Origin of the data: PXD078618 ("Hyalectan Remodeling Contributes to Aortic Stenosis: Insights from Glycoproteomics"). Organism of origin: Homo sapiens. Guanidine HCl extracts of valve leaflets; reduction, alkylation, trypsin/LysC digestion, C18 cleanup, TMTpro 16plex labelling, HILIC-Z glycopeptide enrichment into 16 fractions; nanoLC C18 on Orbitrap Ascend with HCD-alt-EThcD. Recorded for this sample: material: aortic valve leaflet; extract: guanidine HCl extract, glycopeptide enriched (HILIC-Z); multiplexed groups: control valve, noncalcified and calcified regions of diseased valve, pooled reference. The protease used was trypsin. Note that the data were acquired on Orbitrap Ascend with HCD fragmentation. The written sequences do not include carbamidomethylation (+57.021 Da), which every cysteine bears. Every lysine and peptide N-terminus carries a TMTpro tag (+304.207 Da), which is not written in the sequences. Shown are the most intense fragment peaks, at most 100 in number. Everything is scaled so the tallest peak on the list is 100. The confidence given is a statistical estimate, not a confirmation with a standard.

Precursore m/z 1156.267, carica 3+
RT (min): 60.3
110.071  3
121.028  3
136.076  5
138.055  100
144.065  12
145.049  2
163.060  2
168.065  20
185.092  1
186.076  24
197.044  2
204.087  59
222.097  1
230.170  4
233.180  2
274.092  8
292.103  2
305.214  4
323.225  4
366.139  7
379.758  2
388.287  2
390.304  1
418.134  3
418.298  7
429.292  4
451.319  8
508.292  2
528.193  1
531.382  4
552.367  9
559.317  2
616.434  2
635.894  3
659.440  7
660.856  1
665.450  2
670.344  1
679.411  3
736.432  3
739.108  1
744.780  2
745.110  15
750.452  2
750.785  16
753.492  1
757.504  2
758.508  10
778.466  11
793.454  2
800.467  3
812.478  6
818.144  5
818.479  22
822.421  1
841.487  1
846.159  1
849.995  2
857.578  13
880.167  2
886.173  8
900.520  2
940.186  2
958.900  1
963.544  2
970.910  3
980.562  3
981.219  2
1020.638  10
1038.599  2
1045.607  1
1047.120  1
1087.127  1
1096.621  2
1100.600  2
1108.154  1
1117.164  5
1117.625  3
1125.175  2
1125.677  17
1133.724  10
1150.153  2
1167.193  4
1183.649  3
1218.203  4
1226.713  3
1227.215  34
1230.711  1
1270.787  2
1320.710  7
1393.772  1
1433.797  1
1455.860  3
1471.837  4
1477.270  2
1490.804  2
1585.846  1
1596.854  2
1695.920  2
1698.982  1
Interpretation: LLQVVYLHSNNITK carrying about 1216 Da of N-glycan of unsettled composition (probable)
Precursor neutral mass: 3465.779 Da
Annotated peaks:
mz,ion
110.07,H immonium
136.08,Y immonium
138.06,ox HexNAc fragment
144.07,ox HexNAc fragment
168.07,ox HexNAc-2H2O
186.08,ox HexNAc-H2O
204.09,ox HexNAc
305.21,cleaved tag
366.14,ox HexHexNAc
390.30,a1
418.30,b1
451.32,y1
528.19,ox Hex2HexNAc
531.38,b2
552.37,y2
559.32,y7++
635.89,b8++
659.44,b3
665.45,y3
679.41,b9++
736.43,b10++
750.79,Y0+++
758.51,b4
793.45,b11++
818.48,Y1+++
841.49,b12-NH3++
850.00,b12++
857.58,b5
886.17,Y2+++
900.52,b13++
940.19,Y3+++
963.54,y6-NH3
980.56,y6
1020.64,b6
1100.60,y7-NH3
1117.63,y7
1125.68,Y0++
1133.72,b7
1227.22,Y1++
1230.71,y8
1270.79,b8
1393.77,y9
1490.80,Y4++
1698.98,b12